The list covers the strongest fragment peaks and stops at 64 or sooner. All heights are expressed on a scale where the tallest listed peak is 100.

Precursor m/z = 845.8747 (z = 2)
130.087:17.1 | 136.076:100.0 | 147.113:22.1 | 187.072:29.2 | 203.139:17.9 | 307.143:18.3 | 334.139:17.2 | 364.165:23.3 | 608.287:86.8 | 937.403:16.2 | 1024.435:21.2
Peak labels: 147.113 -> y1; 307.143 -> y2; 364.165 -> y3; 608.287 -> y5; 937.403 -> y8; 1024.435 -> y9; 187.072 -> b2; 334.139 -> b3; 130.087 -> y1-NH3; 136.076 -> immonium Y
Proposed sequence: EGFYGLSAEEPFGC[+57.0215]K
Reliability: 0.99
Could also be: none
Calculated mass: 1689.7345 Da
Matched intensity: 95%
Bonds covered: 8 of 14
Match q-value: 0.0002
Protein: Laminin subunit beta-1 (LAMB1, A0A9L0TN67)
Residues: 505-519
Measured neutral mass: 1689.735 Da

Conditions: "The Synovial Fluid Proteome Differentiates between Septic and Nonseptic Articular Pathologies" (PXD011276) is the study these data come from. Sample organism: Equus caballus. Recorded for this sample: material: synovial fluid; health: healthy; collection: post mortem, abattoir; extract: ProteoMiner low-abundance protein enrichment, on-bead tryptic digest. The peptides result from digestion with trypsin. Mass spectrometer used: Q Exactive.